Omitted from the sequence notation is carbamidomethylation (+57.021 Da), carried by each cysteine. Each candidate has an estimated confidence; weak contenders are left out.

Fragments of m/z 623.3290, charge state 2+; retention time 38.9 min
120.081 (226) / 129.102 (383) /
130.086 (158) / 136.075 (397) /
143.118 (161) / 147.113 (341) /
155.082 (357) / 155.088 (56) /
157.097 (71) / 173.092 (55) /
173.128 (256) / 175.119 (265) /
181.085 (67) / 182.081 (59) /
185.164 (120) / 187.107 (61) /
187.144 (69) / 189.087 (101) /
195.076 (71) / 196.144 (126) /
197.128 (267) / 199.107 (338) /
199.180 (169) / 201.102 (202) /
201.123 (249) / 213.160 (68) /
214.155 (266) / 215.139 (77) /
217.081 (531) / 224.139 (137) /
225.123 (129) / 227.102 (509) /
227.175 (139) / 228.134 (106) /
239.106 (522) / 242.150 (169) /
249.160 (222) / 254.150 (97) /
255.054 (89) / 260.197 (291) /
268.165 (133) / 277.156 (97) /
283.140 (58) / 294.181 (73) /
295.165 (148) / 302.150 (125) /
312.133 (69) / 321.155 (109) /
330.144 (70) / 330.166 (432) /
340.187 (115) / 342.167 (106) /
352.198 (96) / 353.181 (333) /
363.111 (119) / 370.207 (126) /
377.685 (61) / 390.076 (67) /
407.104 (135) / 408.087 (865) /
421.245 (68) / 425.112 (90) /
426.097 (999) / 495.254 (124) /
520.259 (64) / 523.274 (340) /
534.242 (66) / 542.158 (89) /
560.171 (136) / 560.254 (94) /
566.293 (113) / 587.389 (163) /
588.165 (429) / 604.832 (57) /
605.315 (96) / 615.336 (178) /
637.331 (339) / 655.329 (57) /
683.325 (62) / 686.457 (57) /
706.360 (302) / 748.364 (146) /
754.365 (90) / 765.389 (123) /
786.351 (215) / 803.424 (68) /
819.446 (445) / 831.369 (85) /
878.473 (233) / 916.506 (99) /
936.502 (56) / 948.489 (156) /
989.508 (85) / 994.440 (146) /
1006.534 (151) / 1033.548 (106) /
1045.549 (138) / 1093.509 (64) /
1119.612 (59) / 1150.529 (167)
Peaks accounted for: 147.113 (y1); 260.197 (y2); 605.315 (y5); 706.360 (y6); 819.446 (y7); 948.489 (y8); 1045.549 (y9); 523.274 (y9^2); 201.123 (b2); 129.102 (y1-H2O); 130.086 (y1-NH3); 173.128 (a2)
Peptide: LSPEITTEDIK - probable
Molecular formula: C54H92N12O21 | Calculated monoisotopic mass: 1244.6500 Da | Share of listed intensity explained: 18% | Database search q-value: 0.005 | Order not shown by the fragments: L1-S2, T7-D9

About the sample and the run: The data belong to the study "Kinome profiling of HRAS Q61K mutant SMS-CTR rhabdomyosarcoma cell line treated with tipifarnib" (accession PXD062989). The analysed material came from Homo sapiens. Study of adaptive kinome responses to the farnesyltransferase inhibitor tipifarnib in an HRAS Q61K mutant fusion-negative rhabdomyosarcoma cell line. Cells were exposed to 100 nM tipifarnib for 24 or 48 hours, and active kinases were captured by multiplexed kinase inhibitor beads for LC-MS profiling. Recorded for this sample: strain: SMS-CTR; material: rhabdomyosarcoma cell line; genotype: HRAS Q61K mutant; extract: multiplexed kinase inhibitor bead enrichment. The protein sample was treated with trypsin for digestion. Measured on Q Exactive HF (HCD).